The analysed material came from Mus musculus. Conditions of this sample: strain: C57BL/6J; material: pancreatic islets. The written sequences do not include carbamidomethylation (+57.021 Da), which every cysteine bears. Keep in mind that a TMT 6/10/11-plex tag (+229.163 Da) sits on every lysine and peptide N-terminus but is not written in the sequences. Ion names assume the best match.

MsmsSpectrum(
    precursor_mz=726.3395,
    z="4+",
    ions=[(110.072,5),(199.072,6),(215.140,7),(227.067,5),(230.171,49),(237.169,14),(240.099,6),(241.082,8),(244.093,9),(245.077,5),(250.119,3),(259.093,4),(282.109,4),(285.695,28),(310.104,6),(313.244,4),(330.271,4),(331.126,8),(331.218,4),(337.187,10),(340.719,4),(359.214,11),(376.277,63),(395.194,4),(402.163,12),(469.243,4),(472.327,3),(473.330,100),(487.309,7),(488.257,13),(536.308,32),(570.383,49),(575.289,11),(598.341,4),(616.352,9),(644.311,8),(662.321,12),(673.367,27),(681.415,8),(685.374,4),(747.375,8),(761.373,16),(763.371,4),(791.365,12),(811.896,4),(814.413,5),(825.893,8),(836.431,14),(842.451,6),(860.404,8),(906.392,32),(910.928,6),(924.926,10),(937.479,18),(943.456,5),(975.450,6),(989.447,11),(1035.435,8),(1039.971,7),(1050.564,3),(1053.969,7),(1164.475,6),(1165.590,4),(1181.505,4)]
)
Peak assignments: 376.277: y1; 473.330: y2; 237.169: y2++; 570.383: y3; 285.695: y3++; 359.214: b1; 488.257: b2; 575.289: b3; 662.321: b4; 791.365: b5; 906.392: b6; 1035.435: b7; 1164.475: b8; 761.373: b9++; 825.893: b10++; 681.415: y4-NH3; 644.311: b4-H2O; 860.404: b11-H3PO4++; 924.926: b12-H3PO4++; 989.447: b13-H3PO4++; 1053.969: b14-H3PO4++; 331.218: a1; 763.371: a5; 227.067: internal-ED-H2O; 241.082: internal-EE-H2O; 245.077: internal-ED; 259.093: internal-EE; 487.309: internal-EK; 598.341: internal-EEK-H2O; 616.352: internal-EEK; 230.171: cleaved tag
Ranking:
* EESSEDEEKES(ph)EEEQPPK (prob. 0.99)
Modified residues: phosphorylation on S11 | Explained intensity: 68% | Cleavages seen: 13 of 17 | Measured neutral mass: 2901.329 Da | Order not shown by the fragments: S11-Q15